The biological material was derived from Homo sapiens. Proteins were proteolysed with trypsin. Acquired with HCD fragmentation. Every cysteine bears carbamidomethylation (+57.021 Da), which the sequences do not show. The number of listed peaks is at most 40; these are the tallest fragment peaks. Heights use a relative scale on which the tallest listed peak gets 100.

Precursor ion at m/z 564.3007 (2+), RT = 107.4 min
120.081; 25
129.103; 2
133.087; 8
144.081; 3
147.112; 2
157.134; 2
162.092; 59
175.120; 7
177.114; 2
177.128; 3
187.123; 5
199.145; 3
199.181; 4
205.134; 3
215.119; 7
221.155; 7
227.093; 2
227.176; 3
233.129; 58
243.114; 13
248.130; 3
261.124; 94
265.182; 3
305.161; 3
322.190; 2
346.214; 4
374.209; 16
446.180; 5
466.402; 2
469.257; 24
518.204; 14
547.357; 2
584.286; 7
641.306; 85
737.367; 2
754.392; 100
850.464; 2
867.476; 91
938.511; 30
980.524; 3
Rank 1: (+42.01)-FALLGDFFR, probability 99%
Calculated monoisotopic mass: 1126.5811 Da; Mass error: +5.1 ppm; Share of listed intensity explained: 88%; Bonds covered: 8 of 8; Protein match: Cathelicidin antimicrobial peptide (CAMP, P49913); Position in protein: 132-140; Species: Homo sapiens; Neutral mass: 1126.587 Da; Residues whose order the peaks leave open: none
Peak labels: 175.120 y1+, 322.190 y2+, 469.257 y3+, 584.286 y4+, 641.306 y5+, 754.392 y6+, 867.476 y7+, 938.511 y8+, 261.124 b2+, 374.209 b3+, 305.161 y2-NH3+, 737.367 y6-NH3+, 243.114 b2-H2O+, 162.092 a1+, 233.129 a2+, 346.214 a3+, 199.181 int(LL-CO), 227.176 int(LL), 120.081 immonium F